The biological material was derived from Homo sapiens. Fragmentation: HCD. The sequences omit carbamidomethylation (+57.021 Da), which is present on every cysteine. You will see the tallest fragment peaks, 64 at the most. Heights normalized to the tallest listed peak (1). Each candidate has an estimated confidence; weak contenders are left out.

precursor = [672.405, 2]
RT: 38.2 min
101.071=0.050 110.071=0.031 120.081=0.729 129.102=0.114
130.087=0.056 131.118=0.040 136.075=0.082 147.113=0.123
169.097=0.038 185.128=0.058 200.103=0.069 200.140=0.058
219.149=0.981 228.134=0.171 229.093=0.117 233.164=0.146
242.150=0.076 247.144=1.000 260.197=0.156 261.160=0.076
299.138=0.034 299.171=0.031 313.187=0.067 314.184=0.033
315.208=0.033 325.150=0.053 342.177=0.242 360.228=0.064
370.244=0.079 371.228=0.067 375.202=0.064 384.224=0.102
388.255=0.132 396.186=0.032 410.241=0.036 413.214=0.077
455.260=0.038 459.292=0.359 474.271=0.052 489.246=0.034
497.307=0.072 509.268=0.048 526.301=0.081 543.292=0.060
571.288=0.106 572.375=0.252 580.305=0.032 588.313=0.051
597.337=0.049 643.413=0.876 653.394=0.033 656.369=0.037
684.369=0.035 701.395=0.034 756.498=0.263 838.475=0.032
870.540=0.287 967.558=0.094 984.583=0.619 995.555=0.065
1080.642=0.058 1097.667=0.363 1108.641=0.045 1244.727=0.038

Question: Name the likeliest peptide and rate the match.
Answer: VFINNIALAQIK (prob. 99%)

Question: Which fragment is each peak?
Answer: 101.071 immonium Q; 120.081 immonium F; 129.102 y1-H2O; 130.087 y1-NH3; 147.113 y1; 185.128 internal-IA; 200.103 internal-AQ; 200.140 internal-IN-CO; 219.149 a2; 228.134 internal-IN; 229.093 internal-NN; 233.164 internal-FI-CO; 242.150 internal-QI; 247.144 b2; 260.197 y2; 261.160 internal-FI; 299.171 internal-NIA; 313.187 internal-LAQ; 342.177 internal-INN; 360.228 b3; 370.244 y3-H2O; 371.228 y3-NH3; 375.202 internal-FIN; 384.224 internal-ALAQ; 388.255 y3; 413.214 internal-NNIA; 455.260 internal-INNI; 459.292 y4; 474.271 b4; 489.246 internal-FINN; 571.288 b5-NH3; 572.375 y5; 588.313 b5; 643.413 y6; 684.369 b6-NH3; 701.395 b6; 756.498 y7; 870.540 y8; 967.558 y9-NH3; 984.583 y9; 1080.642 y10-NH3; 1097.667 y10; 1244.727 y11